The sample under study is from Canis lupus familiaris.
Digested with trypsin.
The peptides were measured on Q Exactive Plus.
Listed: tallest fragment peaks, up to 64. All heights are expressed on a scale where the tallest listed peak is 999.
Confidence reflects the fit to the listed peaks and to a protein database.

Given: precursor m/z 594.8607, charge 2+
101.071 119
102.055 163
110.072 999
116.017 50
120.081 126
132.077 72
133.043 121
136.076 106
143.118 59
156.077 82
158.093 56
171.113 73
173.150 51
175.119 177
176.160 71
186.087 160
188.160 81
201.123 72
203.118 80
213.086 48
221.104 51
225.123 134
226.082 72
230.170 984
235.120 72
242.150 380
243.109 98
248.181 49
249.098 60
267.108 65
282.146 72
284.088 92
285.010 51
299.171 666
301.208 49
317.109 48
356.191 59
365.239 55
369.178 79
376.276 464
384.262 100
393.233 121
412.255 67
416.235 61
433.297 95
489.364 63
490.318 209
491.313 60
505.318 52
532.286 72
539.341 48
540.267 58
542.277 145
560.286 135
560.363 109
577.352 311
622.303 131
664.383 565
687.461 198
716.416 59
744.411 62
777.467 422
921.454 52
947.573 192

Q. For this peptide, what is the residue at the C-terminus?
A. Lysine (K)

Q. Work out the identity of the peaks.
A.
  376.276 y1 +K[TMT6plex]
  433.297 y2 +G
  490.318 y3 +G
  577.352 y4 +S
  664.383 y5 +S
  777.467 y6 +L
  947.573 y8 +GI
  242.150 b2 +IQ
  299.171 b3 +G
  412.255 b4 +I
  225.123 b2-NH3
  282.146 b3-NH3
  384.262 a4
  101.071 imm. Q
  230.170 tag ion

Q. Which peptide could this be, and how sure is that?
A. IQGILSSGGK[TMT6plex] [99%]

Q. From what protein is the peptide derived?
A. Ganglioside GM2 activator (GM2A, A0A8C0QF58), residues 173 to 182.

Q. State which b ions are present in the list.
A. b2, b3 and b4.

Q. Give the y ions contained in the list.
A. y1, y2, y3, y4, y5, y6 and y8.

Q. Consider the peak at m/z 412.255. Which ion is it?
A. For m/z 412.255, the assignment is b4: the first 4 residues (IQGI), charge 1+.